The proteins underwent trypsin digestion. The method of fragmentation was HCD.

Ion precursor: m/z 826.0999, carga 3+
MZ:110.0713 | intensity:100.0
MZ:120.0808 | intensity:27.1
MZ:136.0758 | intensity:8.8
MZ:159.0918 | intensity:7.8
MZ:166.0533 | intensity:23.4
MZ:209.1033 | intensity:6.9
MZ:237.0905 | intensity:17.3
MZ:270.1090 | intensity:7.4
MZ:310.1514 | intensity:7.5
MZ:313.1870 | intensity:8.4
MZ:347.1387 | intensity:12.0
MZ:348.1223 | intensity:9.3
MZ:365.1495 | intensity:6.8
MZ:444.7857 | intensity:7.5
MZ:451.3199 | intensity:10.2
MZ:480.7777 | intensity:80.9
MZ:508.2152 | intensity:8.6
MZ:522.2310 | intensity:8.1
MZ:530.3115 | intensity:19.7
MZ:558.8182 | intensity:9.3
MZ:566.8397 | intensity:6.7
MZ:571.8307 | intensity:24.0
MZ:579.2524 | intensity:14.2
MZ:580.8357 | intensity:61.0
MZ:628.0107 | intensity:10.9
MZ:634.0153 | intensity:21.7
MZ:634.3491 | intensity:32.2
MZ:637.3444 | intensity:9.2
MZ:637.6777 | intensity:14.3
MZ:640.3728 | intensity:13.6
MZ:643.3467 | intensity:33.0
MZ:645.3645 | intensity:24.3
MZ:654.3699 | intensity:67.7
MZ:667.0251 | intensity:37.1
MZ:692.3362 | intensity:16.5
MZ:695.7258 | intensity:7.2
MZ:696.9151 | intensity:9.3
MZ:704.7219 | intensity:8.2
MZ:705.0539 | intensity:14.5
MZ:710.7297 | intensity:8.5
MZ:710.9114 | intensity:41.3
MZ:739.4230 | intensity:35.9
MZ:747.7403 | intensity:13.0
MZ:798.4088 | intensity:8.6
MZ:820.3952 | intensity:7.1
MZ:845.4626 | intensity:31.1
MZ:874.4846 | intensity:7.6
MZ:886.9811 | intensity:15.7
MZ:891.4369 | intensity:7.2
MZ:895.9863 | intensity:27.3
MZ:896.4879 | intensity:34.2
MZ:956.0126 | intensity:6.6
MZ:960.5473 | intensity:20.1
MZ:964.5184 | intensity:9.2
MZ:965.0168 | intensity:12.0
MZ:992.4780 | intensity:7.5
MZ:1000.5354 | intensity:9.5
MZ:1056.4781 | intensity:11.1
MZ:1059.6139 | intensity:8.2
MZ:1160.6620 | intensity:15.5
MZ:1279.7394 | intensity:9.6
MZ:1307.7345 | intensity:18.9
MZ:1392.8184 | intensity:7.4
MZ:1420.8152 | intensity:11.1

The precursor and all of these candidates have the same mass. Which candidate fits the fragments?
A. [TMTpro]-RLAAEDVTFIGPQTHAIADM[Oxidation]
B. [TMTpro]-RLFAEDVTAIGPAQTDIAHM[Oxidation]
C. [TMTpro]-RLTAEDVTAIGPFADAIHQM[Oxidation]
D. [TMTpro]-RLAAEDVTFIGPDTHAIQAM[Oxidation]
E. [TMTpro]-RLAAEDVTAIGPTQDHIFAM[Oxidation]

(D)
Counting the matched b and y ions gives 13 for A, 7 for B, 1 for C, 18 for D and 8 for E.

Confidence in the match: confident
Fragment matches: [(110.07, "imm. H"), (480.78, "b(6)^2"), (654.37, "b(9)^2"), (580.84, "b(8)^2"), (710.91, "b(10)^2"), (739.42, "b(11)^2"), (896.49, "b(14)^2+i"), (845.46, "b(13)^2"), (895.99, "b(14)^2"), (120.08, "imm. F"), (645.36, "b(9)-18^2"), (571.83, "b(8)-18^2"), (166.05, "y(1)"), (960.55, "b(6)"), (530.31, "b(7)^2"), (1307.73, "b(9)"), (237.09, "y(2)"), (886.98, "b(14)-18^2"), (1160.66, "b(8)"), (965.02, "b(15)^2+i"), (347.14, "y(3)-18"), (1420.82, "b(10)"), (1056.48, "y(10)"), (1279.74, "a(9)"), (348.12, "y(3)-17"), (964.52, "b(15)^2"), (313.19, "internal-AIQ"), (1059.61, "b(7)"), (522.23, "internal-PDTHA"), (310.15, "internal-THA"), (992.48, "y(10)-64"), (270.11, "internal-GPD"), (1392.82, "a(10)"), (209.10, "internal-HA"), (365.15, "y(3)")]